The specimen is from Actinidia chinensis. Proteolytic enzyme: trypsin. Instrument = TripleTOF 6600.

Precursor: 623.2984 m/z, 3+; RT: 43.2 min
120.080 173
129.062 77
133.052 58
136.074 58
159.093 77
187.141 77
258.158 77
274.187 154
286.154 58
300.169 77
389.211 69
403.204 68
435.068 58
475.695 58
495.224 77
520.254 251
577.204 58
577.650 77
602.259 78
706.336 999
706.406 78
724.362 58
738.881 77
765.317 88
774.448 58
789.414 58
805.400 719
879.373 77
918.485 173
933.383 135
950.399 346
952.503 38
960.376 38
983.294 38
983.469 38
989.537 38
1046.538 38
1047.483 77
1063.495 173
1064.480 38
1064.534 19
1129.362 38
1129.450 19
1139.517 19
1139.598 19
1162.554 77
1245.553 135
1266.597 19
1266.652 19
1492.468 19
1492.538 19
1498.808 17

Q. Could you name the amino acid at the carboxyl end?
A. It is arginine (R).

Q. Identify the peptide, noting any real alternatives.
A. SSGC(+57.02)PLYNAIVWMDVR
Confidence: 99%
Also possible: -

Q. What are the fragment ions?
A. Imm-Y (136.074), Imm-W (159.093), int(VW-CO) (258.158), y2 (274.187), int(VW) (286.154), y3 (389.211), y6++ (403.204), y4 (520.254), b6 (602.259), y5 (706.336), y12++ (738.881), b7 (765.317), y6 (805.400), b8 (879.373), y7 (918.485), b9-NH3 (933.383), b9 (950.399), y8 (989.537), b10 (1063.495), b11 (1162.554), y10 (1266.652)